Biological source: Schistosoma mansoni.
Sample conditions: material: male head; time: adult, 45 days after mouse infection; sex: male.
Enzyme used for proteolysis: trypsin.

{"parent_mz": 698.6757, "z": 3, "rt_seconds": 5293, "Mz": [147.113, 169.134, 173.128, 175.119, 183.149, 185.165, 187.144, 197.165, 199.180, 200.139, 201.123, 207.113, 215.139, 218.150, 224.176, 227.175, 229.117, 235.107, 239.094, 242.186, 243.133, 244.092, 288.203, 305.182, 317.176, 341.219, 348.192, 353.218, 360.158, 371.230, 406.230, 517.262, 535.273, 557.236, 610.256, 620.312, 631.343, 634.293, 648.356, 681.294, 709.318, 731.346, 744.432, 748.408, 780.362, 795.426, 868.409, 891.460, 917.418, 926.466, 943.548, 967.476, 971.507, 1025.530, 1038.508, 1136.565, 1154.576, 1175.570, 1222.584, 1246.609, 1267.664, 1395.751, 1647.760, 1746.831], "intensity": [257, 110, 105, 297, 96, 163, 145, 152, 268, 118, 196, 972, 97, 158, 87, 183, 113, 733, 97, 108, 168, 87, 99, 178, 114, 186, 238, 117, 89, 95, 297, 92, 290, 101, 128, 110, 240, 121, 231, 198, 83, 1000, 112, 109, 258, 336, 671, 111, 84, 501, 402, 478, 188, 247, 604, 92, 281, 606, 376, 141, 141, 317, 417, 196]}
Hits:
1. SFLVSADQAHAVHPSWGER - 0.99
Theoretical neutral mass: 2093.0079 Da
Matched intensity: 43%
Backbone bonds with an ion: 11 of 18
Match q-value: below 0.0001
Neutral mass: 2093.005 Da
Order taken from the database: S1-F2, S5-Q8, S15-E18
Matched peaks: 175.119: y(1), 207.113: a(2), 235.107: b(2), 244.092: int. DQ, 348.192: b(3), 557.236: int. PSWGE, 634.293: y(5), 731.346: y(6), 868.409: y(7), 967.476: y(8), 1038.508: y(9), 1175.570: y(10), 1246.609: y(11), 1647.760: y(15), 1746.831: y(16)
Apparently also in the isolation window: KLEVMFIETSAK (2+, m/z 698.38): 147.113: y(1), 218.150: y(2), 242.186: b(2), 305.182: y(3), 371.230: b(3), 406.230: y(4), 535.273: y(5), 648.356: y(6), 748.408: b(6), 795.426: y(7), 926.466: y(8), 1025.530: y(9), 1154.576: y(10), 1267.664: y(11)